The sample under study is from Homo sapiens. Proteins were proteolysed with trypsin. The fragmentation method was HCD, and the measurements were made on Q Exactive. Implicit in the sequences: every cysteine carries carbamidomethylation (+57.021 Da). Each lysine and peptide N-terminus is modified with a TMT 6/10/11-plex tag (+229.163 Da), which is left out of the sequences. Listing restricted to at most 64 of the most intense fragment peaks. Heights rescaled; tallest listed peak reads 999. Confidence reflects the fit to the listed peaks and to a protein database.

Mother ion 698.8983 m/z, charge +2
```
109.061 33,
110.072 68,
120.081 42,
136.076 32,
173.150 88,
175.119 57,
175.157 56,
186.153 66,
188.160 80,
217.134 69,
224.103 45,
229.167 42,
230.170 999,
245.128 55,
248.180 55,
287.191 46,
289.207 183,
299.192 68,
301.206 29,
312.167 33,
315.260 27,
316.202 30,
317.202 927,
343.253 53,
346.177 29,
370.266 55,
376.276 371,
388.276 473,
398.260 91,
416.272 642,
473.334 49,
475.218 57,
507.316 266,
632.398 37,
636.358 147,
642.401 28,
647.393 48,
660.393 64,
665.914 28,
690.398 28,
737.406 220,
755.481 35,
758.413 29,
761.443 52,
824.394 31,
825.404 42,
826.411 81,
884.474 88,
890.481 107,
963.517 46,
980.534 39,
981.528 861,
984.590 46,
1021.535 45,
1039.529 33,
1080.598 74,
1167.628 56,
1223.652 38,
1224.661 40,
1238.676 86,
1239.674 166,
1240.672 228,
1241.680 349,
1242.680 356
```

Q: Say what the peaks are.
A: 376.276 (y(1)+); 507.316 (y(2)+); 636.358 (y(3)+); 737.406 (y(4)+); 884.474 (y(5)+); 981.528 (y(6)+); 1080.598 (y(7)+); 317.202 (b(1)+); 416.272 (b(2)+); 660.393 (b(4)+); 761.443 (b(5)+); 890.481 (b(6)+); 963.517 (y(6)-H2O+); 398.260 (b(2)-H2O+); 289.207 (a(1)+); 388.276 (a(2)+); 632.398 (a(4)+); 217.134 (int(PF-CO)); 245.128 (int(PF)); 346.177 (int(PFT)); 475.218 (int(PFTE)); 120.081 (imm. F); 230.170 (cleaved tag)

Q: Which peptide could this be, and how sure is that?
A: SVPFTEMK (prob. 0.99)

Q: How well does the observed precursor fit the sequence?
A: Error -1.2 ppm vs. calculated m/z 698.8992.

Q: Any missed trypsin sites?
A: No site was missed.